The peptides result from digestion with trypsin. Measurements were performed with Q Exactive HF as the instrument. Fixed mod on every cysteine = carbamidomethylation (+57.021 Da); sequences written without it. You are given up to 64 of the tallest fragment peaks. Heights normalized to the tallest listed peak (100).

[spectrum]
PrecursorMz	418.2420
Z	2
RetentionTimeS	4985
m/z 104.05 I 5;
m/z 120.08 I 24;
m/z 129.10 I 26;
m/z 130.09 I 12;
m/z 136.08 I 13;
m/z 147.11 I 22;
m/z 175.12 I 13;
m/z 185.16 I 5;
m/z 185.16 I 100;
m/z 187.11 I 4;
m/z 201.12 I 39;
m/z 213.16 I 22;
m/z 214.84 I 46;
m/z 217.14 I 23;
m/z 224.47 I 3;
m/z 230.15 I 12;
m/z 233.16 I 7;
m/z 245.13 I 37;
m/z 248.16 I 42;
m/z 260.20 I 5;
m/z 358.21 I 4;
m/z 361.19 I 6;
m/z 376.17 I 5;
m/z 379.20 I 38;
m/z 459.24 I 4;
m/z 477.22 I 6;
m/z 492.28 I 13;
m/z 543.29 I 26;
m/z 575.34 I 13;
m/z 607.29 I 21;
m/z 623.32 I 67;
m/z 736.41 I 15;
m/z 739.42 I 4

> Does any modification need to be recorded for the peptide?
No modification to report.

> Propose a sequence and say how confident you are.
VIMLMTK
ID confidence: confident

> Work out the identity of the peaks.
104.05 is immonium M; 129.10 is y1-H2O; 130.09 is y1-NH3; 147.11 is y1; 185.16 is a2; 213.16 is b2; 217.14 is IM-CO internal; 230.15 is y2-H2O; 245.13 is IM internal; 248.16 is y2; 358.21 is IML internal; 361.19 is y3-H2O; 376.17 is MLM internal; 379.20 is y3; 477.22 is MLMT internal; 492.28 is y4; 623.32 is y5; 736.41 is y6